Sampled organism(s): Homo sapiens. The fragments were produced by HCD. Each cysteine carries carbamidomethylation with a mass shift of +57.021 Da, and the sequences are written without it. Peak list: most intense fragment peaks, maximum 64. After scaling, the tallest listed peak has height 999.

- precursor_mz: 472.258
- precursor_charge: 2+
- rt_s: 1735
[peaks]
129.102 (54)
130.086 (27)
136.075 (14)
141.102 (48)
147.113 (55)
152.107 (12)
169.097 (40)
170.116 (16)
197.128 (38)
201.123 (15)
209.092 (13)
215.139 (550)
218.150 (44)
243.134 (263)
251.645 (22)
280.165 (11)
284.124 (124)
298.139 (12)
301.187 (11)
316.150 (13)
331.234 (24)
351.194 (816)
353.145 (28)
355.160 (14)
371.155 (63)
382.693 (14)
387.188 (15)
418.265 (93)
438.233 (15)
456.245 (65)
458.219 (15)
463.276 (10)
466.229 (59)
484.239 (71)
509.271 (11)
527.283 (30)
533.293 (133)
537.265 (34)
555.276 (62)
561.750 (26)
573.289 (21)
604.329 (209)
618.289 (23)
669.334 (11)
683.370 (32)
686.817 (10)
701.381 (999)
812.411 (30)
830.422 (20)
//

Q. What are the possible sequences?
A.
#1 LEPADSLAK, 0.99

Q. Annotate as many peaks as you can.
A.
701.381 y7
351.194 y7^2
215.139 a2
243.134 b2
604.329 y6
533.293 y5
284.124 internal PAD
418.265 y4
484.239 internal PADSL
371.155 internal PADS
555.276 internal PADSLA
147.113 y1
129.102 y1-18
141.102 internal PA-28
218.150 y2
169.097 internal PA
683.370 y7-18
812.411 y8-18
130.086 y1-17
331.234 y3
830.422 y8
201.123 y2-17
387.188 internal ADSL
316.150 internal DSL
298.139 internal EPA

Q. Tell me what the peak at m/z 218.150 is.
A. The m/z 218.150 peak is y2, meaning the last 2 residues (AK), charge 1+.

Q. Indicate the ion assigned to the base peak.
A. m/z 701.381 is y7: the last 7 residues (PADSLAK), charge 1+.

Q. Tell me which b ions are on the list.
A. b2.